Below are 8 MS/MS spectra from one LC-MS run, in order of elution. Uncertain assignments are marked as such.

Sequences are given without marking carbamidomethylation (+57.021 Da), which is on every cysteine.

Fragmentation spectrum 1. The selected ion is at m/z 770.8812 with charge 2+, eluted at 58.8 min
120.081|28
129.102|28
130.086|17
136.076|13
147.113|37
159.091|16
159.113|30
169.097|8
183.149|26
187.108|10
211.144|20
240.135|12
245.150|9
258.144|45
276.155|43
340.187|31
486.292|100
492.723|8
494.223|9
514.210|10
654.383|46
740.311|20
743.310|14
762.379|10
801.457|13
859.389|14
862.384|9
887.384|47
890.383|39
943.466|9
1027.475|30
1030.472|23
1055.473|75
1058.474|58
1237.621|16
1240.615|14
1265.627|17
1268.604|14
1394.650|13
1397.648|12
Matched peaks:
120.08 Imm-F
129.10 y1-18
130.09 y1-17
147.11 y1
258.14 y2-18
276.16 y2
494.22 y4
762.38 precursor-17^2
1394.65 b12
Sequence: (+27.99)-TLSKEFEALM(+15.99)AEK
Confidence in the match: very weak, 30%
Competing matches: QAIRGPAYM(+15.99)FNEK [very weak, 20%]; anything else [weak, 50%]
Different peptides fit this precursor.

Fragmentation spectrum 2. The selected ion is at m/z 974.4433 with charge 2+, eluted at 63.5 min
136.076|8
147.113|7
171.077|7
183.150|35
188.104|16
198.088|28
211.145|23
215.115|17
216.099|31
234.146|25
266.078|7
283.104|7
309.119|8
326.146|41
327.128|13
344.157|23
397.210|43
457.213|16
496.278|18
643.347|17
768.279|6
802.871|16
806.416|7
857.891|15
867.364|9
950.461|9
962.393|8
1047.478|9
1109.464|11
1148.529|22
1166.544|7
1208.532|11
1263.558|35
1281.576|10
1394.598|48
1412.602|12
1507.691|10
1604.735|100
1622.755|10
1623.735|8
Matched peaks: -
Sequence: unassigned

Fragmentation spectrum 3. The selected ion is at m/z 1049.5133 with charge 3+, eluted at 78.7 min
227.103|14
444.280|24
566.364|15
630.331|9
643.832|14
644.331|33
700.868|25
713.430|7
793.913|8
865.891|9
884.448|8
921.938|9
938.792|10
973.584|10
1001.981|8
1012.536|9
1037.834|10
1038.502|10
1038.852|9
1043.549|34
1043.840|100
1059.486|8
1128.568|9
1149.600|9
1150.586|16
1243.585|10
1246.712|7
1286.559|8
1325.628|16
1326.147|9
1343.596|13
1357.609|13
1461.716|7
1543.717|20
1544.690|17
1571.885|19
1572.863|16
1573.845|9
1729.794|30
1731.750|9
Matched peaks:
444.28 y4
643.83 b12-18^2
644.33 b12-17^2
700.87 b13-17^2
793.91 b14-17^2
884.45 y7
921.94 y14^2
1001.98 b17-17^2
1012.54 y8
1043.84 precursor-17^3
1059.49 b18-17^2
1149.60 b11-18
1150.59 b11-17
1343.60 b22-17^2
1357.61 y11
1543.72 y12
1729.79 y13
Sequence: QPSGKGLEWLAHIWWN(+0.98)DDKYYNPSLK
Confidence in the match: weak, 45%
Competing matches: anything else [weak, 55%]

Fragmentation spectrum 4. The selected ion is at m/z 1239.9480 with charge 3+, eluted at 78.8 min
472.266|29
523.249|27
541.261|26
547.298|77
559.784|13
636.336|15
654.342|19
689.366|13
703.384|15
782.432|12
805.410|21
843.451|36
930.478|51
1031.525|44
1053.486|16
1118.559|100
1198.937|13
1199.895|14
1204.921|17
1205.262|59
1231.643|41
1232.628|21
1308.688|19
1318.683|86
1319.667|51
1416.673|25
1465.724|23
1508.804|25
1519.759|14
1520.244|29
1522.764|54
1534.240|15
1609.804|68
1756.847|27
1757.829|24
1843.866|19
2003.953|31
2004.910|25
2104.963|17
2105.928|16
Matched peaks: -
Sequence: none found

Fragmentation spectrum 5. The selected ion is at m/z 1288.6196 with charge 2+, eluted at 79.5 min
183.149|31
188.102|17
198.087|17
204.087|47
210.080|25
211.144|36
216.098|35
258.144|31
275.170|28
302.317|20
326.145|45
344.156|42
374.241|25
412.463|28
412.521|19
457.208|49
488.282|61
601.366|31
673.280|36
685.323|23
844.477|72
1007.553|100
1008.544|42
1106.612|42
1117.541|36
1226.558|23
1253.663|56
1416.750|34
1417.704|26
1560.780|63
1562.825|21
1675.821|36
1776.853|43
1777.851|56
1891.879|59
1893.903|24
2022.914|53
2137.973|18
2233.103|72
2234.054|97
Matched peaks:
183.15 internal PI-28
188.10 a2
198.09 b2-18
211.14 internal PI
216.10 b2
258.14 y2-17
275.17 y2
326.15 b3-18
344.16 b3
374.24 y3
457.21 internal PIMD
488.28 y4
601.37 y5
673.28 internal PIMDTD
685.32 b6
844.48 y7
1007.55 y8
1106.61 y9
1253.66 y10
1416.75 y11
1560.78 y13
1675.82 y14
1776.85 y15
1777.85 y15 13C
1891.88 y16
2022.91 y17
2233.10 y19
Sequence: NTQPIMDTDGSYFVYSK(+27.99)LNVQK
Confidence in the match: moderate, 75%
Competing matches: NTQPIMDTDGSYFVYS(+27.99)KLNVQK [very weak, 15%]
The peaks do not settle the modification site.

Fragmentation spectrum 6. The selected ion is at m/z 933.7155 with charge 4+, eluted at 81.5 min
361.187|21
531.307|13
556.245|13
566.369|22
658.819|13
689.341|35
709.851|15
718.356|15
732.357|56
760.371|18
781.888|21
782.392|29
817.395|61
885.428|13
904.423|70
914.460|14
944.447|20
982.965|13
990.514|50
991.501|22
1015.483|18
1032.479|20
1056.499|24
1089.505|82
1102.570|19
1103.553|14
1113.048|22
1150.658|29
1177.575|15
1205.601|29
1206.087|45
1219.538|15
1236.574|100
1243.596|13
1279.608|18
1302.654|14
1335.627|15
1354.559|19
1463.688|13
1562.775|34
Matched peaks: -
Sequence: unknown

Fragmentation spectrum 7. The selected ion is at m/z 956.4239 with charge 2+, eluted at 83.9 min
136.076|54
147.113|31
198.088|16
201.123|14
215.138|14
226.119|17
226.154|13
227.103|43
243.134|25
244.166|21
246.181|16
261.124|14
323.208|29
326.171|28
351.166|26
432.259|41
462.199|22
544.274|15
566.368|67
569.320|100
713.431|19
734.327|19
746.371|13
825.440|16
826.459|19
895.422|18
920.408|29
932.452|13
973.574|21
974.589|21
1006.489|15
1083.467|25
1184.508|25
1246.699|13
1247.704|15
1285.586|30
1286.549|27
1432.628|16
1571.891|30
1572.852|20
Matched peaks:
136.08 Imm-Y
147.11 y1
198.09 b3-18
246.18 y2
432.26 y3
462.20 b5-18
569.32 y4
1184.51 y8
1285.59 y9
1432.63 y10
Sequence: ASGYTFTDYW(+3.99)M(+15.99)HWVK
Confidence in the match: strong, 85%
Competing matches: anything else [very weak, 15%]
Matched intensity: 35%
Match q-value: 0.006
Organism: Mus musculus
Residues whose order the peaks leave open: A1-T5, D8-M11

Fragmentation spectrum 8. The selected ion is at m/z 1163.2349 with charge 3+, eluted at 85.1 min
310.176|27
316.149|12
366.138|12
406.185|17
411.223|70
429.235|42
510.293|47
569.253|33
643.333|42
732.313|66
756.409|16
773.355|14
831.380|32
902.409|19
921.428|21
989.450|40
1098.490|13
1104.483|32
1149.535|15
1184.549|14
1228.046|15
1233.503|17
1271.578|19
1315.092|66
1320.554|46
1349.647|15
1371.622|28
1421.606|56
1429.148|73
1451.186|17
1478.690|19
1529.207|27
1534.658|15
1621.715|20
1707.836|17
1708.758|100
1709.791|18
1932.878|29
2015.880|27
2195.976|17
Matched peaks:
316.15 internal TVD
406.19 y3
429.24 internal LTVD
569.25 y4
732.31 y5
831.38 y6
902.41 y7
989.45 y8
1104.48 y9
1184.55 y20-17^2
1233.50 y10
1320.55 y11
1421.61 y12
1429.15 y25-18^2
1451.19 b27-18^2
1534.66 y13
1621.72 y14
Sequence: AILTVDKSSSTAYMELRSLTSEDSAVYYCAR
Confidence in the match: strong, 90%
Matched intensity: 45%
Residues whose order the peaks leave open: A1-R17, C29-R31

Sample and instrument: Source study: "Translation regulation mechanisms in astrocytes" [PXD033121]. The sample comes from Mus musculus. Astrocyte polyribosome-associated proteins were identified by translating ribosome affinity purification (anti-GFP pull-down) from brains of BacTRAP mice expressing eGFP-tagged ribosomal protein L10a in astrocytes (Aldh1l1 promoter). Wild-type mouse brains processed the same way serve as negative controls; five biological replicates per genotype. Cleavage enzyme: trypsin. The measurements used Q Exactive HF as the mass spectrometer and HCD for fragmentation.